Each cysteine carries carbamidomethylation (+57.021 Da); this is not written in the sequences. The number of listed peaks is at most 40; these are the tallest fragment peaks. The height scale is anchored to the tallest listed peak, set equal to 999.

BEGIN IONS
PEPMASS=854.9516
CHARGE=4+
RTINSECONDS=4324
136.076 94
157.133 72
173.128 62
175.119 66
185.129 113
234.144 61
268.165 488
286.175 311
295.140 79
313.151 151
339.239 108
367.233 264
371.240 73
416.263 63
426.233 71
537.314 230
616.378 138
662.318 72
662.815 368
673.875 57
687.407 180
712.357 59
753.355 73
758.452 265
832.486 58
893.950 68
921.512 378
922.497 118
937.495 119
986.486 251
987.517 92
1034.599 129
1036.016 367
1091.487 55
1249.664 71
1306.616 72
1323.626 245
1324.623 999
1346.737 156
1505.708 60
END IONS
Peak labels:
921.512: y8+
1036.016: b19++
758.452: y7+
986.486: b18++
537.314: b5-H3PO4+
687.407: y6+
1346.737: y12+
313.151: internal-PSQ
616.378: y5+
1034.599: y9+
937.495: b18-H3PO4++
185.129: internal-LA
136.076: immonium Y
295.140: internal-PSQ-H2O
753.355: b13++
371.240: b3+
157.133: internal-LA-CO
426.233: internal-PSQL
893.950: b16++
175.119: y1+
416.263: y3+
1505.708: b13+
673.875: y12++
Top candidate: RTLPS(+79.97)PPPEEAHLPLAGQVPSQLYAASLLQR [probable, 85%]
Modified residues: phosphorylation on S5 | Elemental formula: C150H243N42O47P | Theoretical neutral mass: 3415.7653 Da | Precursor error: +3.5 ppm | Intensity explained: 48% | Bonds covered: 12 of 30 | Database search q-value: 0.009

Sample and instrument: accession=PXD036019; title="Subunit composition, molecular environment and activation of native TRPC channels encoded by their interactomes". The study's record names Mus musculus and Rattus norvegicus. Sample details: material: brain plasma membrane-enriched fraction; genotype: TRPC1 knockout; treatment: affinity purification with anti-TRPC1 antibodies (1A+1B); extract: solubilised in ComplexioLyte CL-91. The protease here was trypsin.